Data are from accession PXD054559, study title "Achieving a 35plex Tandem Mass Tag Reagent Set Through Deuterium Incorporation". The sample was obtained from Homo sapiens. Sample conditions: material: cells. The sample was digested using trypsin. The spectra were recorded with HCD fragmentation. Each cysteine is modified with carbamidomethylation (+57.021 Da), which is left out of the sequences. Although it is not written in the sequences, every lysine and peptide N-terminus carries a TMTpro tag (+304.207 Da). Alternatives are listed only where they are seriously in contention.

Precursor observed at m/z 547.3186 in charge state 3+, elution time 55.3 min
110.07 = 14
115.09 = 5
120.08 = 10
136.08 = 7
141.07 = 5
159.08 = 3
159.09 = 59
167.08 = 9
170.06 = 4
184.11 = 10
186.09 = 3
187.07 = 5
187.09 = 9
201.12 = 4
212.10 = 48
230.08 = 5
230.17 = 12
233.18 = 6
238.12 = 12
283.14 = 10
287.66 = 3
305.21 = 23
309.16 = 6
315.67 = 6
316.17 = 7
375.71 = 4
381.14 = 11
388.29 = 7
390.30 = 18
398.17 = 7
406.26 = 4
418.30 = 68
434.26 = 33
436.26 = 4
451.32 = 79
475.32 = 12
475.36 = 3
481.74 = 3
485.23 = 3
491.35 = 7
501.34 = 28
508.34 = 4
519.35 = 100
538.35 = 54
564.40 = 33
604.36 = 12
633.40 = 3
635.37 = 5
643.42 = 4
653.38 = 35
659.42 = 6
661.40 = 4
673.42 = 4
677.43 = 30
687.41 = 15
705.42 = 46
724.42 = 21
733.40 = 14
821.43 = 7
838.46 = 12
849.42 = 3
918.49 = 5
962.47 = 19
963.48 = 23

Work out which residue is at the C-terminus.
Lysine, K.

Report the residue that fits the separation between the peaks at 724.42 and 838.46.
Between the peaks lies a gap of 114.04, matching asparagine (N), for which the residue mass is 114.04.

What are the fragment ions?
y1 = 451.32, y2 = 538.35, y3 = 653.38, y4 = 724.42, y5 = 838.46, b1 = 418.30, b2 = 519.35, b3 = 705.42, y3-H2O = 635.37, y5-NH3 = 821.43, y6-NH3 = 918.49, b2-H2O = 501.34, b3-H2O = 687.41, a1 = 390.30, a2 = 491.35, a3 = 677.43, internal AD-CO = 159.08, internal PN-CO = 184.11, internal NA = 186.09, internal AD = 187.07, internal PN = 212.10, internal PNA = 283.14, internal PNAD = 398.17, Imm-W = 159.09, whole tag = 305.21

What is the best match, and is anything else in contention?
LTWPNADSK [90%]

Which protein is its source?
Sodium-dependent phosphate transporter 1 (SLC20A1, Q8WUM9), residues 448 to 456.

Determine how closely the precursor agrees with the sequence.
Theoretical m/z = 547.3148, thus error = +6.9 ppm.

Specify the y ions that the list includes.
y1, y2, y3, y4 and y5.

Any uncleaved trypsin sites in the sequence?
No missed sites.